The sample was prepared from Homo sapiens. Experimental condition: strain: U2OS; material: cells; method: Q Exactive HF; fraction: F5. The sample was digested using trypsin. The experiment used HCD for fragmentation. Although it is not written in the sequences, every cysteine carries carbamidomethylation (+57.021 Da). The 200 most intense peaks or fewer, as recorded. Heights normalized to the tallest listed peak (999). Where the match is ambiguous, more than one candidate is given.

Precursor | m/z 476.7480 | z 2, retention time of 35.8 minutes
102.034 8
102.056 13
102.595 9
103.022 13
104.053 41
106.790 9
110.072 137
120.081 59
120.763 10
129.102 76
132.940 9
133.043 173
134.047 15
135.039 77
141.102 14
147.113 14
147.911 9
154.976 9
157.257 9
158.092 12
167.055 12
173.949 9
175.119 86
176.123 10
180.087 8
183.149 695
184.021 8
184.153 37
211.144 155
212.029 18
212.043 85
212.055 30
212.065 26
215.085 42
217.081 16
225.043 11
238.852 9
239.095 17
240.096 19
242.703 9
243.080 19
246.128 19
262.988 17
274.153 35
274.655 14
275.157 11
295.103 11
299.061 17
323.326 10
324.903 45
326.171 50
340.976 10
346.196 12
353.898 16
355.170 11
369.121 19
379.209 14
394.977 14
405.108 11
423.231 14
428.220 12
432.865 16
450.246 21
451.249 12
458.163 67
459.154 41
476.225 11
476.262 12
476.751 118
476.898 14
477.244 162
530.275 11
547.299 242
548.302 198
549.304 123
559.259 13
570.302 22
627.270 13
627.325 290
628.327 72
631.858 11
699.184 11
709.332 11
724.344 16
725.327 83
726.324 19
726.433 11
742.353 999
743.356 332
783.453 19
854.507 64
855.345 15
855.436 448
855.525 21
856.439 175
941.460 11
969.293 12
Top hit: PLN(+0.98)GFFTR (0.99)
Share of listed intensity explained: 61%
Observed mass: 951.481 Da
Peak annotations: 120.081 imm(F) | 158.092 y1-NH3 | 175.119 y1 | 176.123 y1 iso1 | 183.149 a2 | 184.153 a2 iso1 | 211.144 b2 | 326.171 b3 | 423.231 y3 | 428.220 y7^2 | 476.751 parent^2 | 570.302 y4 | 627.325 y5 | 628.327 y5 iso1 | 724.344 y6-H2O | 725.327 y6-NH3 | 726.324 y6-NH3 iso1 | 742.353 y6 | 743.356 y6 iso1 | 855.436 y7 | 856.439 y7 iso1